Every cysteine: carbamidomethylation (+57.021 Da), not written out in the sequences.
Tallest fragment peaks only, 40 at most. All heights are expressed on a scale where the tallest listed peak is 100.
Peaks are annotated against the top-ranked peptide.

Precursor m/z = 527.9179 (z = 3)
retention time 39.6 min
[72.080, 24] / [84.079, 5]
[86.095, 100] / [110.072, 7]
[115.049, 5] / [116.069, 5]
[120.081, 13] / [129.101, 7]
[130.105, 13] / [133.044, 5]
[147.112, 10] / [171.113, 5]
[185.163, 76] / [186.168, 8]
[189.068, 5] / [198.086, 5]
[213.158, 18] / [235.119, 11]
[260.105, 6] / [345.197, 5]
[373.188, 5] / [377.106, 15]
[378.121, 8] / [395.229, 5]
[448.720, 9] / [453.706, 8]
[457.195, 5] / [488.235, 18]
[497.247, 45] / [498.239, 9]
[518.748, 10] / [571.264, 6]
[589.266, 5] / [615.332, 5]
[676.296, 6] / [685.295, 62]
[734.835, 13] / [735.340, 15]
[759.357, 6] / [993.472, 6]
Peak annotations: 72.080: imm V, 86.095: imm L/I, 110.072: imm H, 120.081: imm F, 129.101: y1-H2O, 133.044: imm C(cam), 147.112: y1, 185.163: a2, 186.168: a2 iso1, 213.158: b2, 235.119: int PH, 260.105: int VC, 345.197: a3, 373.188: b3, 395.229: y3, 448.720: y7++, 488.235: y8-H2O++, 497.247: y8++, 571.264: b5-H2O, 589.266: b5, 676.296: y11-H2O++, 685.295: y11++, 734.835: y12++, 735.340: y12++ iso1, 759.357: y6, 993.472: y8
Best candidate: IVCTDPHSYNTFK
Confidence: almost certain
Mods: only the fixed ones
Explained intensity: 83%
Cleavages seen: 8 of 12
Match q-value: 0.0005
Order not fixed by the main ion series: T4-D5, S8-N10, T11-F12

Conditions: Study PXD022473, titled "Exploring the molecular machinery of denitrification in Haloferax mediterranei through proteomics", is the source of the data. The sample under study is from Haloferax mediterranei ATCC 33500. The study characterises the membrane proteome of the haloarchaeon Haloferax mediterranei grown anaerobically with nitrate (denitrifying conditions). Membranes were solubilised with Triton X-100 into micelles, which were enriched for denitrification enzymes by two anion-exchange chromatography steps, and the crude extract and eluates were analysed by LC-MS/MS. Recorded for this sample: strain: R-4 (ATCC 33500); material: membrane fraction (detergent micelles); genotype: wild type; treatment: anaerobic with 50 mM nitrate (denitrifying); time: 6 days anaerobic incubation; medium: 20% salt water with 0.5% yeast extract; extract: Triton X-100 solubilised membrane proteins; method: reversed-phase peptide LC, positive ESI QTOF, Auto MS/MS. Cleavage enzyme: trypsin. Fragmentation = CID.